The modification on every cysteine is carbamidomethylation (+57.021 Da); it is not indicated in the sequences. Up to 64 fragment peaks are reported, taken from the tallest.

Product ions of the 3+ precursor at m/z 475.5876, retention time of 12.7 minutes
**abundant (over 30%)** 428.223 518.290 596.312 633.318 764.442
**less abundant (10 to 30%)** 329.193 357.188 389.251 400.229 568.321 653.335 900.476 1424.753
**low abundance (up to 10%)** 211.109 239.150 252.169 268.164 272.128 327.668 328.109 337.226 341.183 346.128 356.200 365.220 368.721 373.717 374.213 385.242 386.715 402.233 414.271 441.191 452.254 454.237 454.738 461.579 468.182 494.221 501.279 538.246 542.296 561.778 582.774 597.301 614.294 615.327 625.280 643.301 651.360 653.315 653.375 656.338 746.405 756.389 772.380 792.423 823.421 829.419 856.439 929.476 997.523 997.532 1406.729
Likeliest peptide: RAEAPAT(-h2o)LDETLR
Match probability: 90%
Chemical formula: C60H101N19O21; Explained intensity: 74%; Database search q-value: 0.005; Taxon: Akkermansia muciniphila; Observed mass: 1423.741 Da; Order not shown by the fragments: R1-E3, T11-R13
Fragment annotation:
268.164: internal AT(-h2o)L
329.193: a3
357.188: b3
365.220: internal PAT(-h2o)L
389.251: y3
400.229: a4
428.223: b4
454.237: b9²⁺
518.290: y4
568.321: a6
596.312: b6
633.318: y5
746.405: y6
764.442: a8
792.423: b8
900.476: y8
997.532: y9
1424.753: parent

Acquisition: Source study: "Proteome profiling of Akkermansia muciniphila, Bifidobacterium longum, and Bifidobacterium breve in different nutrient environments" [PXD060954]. The sample under study is from Akkermansia muciniphila ATCC BAA-835. Experimental condition: strain: ATCC BAA-835; treatment: monoculture; medium: BHI base medium; material: cell pellet; time: 24 h. For digestion, trypsin was used. Which instrument? timsTOF Pro.